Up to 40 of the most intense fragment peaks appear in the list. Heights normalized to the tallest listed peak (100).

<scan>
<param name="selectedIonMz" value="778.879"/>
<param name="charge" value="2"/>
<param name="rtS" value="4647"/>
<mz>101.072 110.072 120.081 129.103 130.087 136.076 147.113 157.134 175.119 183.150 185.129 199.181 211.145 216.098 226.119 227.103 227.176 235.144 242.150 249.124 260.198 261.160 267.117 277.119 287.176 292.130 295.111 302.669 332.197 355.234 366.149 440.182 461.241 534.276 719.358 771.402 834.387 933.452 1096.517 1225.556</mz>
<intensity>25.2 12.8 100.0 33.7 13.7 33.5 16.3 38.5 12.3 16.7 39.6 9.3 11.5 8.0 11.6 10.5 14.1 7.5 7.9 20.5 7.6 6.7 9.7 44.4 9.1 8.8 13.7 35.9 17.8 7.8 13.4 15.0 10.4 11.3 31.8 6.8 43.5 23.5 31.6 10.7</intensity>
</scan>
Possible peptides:
  ALFEYVDGGTDELK | very high
Molecular formula: C70H105N15O25
Explained intensity: 68%
Bond coverage: 8 of 13
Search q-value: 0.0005
Residues the ladder does not order: A1-L2, G8-E12
Ions assigned:
Imm-F 120.081
y1-H2O 129.103
y1-NH3 130.087
Imm-Y 136.076
y1 147.113
a2 157.134
b2 185.129
int(GGT) 216.098
int(FE-CO) 249.124
y2 260.198
int(LF) 261.160
int(FE) 277.119
b3 332.197
int(FEY) 440.182
b4 461.241
y7 719.358
y8 834.387
y9 933.452
y10 1096.517
y11 1225.556

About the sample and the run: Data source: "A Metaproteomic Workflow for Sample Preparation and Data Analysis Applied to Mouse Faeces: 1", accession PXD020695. Faecal microbial cells extracted in phosphate/Tween buffer, SDS lysis with bead beating, acetone/methanol precipitation, LysC/trypsin digestion, C18 StageTips; EASY-nLC 1200 with 20 cm C18 column, 113 min gradient, Q Exactive HF top-12 DDA with HCD. Sample conditions: organism: mouse gut metagenome; material: faeces. For digestion, trypsin was used. Instrument: Q Exactive HF, HCD.